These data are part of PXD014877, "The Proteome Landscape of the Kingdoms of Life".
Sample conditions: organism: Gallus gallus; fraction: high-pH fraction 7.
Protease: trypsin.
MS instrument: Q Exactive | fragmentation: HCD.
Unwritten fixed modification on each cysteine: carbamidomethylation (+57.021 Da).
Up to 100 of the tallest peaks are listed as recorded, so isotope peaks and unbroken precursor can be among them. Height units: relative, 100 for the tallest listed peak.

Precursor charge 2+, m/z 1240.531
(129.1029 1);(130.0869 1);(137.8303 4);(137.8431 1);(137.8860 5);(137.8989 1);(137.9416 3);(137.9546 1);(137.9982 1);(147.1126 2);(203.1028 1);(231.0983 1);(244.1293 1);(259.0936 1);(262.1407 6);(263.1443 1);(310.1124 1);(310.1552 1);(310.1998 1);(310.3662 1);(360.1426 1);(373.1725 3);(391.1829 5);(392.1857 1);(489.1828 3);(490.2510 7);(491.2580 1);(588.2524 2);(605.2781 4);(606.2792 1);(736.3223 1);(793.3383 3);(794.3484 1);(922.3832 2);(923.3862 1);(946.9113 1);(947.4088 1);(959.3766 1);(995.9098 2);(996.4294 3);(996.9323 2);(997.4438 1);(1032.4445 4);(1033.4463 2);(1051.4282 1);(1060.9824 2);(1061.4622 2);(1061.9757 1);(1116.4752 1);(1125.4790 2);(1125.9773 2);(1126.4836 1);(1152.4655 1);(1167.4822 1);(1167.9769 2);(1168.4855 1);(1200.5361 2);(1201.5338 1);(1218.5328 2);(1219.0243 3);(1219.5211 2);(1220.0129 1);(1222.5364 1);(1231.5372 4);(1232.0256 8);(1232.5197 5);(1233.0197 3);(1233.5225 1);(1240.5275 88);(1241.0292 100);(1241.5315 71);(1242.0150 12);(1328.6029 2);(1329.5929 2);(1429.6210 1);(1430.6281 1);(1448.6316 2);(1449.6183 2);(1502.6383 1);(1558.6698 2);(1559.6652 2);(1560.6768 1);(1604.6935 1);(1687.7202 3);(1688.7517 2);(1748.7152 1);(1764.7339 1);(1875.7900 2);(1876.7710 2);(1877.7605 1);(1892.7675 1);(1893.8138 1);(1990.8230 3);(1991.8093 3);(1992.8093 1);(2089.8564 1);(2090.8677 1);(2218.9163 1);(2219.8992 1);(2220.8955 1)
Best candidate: TEEEVQCRPAQTEEGMDVEDK
Match confidence: 99%
Mods: only the fixed ones
Elemental formula: C98H158N28O43S2
Calculated mass: 2479.0479 Da
Matched intensity: 87%
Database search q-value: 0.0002
Protein match: RNA cytosine-C(5)-methyltransferase NSUN2 (NSUN2, Q5ZLV4)
Position in protein: 716-736
Organism: Gallus gallus
Neutral mass: 2479.047 Da
Order not shown by the fragments: T1-E2, C7-R8, P9-A10
Annotated peaks:
mz,ion
129.1029,y_1-H2O
130.0869,y_1-NH3
147.1126,y_1
203.1028,a_2
231.0983,b_2
244.1293,y_2-H2O
259.0936,int. EE
262.1407,y_2
263.1443,y_2 isotope
360.1426,b_3
373.1725,y_3-H2O
391.1829,y_3
392.1857,y_3 isotope
489.1828,b_4
490.2510,y_4
491.2580,y_4 isotope
588.2524,b_5
605.2781,y_5
606.2792,y_5 isotope
736.3223,y_6
793.3383,y_7
794.3484,y_7 isotope
922.3832,y_8
923.3862,y_8 isotope
946.9113,y_16++
947.4088,y_16++ isotope
995.9098,b_17++
996.4294,y_17++
996.9323,y_17++ isotope
1032.4445,b_8
1033.4463,b_8 isotope
1051.4282,y_9
1060.9824,y_18++
1116.4752,y_19-H2O++
1125.4790,y_19++
1125.9773,y_19++ isotope
1126.4836,y_19++ 2nd isotope
1152.4655,y_10
1167.4822,b_20++
1200.5361,b_10
1201.5338,b_10 isotope
1231.5372,parent-H2O++
1232.0256,parent-NH3++
1232.5197,parent-NH3++ isotope
1233.0197,parent-NH3++ 2nd isotope
1233.5225,parent-NH3++ 3rd isotope
1240.5275,parent++
1241.0292,parent++ isotope
1241.5315,parent++ 2nd isotope
1328.6029,b_11
1429.6210,b_12
1430.6281,b_12 isotope
1448.6316,y_13
1558.6698,b_13
1559.6652,b_13 isotope
1560.6768,b_13 2nd isotope
1687.7202,b_14
1764.7339,y_15
1875.7900,b_16
1990.8230,b_17
2089.8564,b_18
2090.8677,b_18 isotope
2218.9163,b_19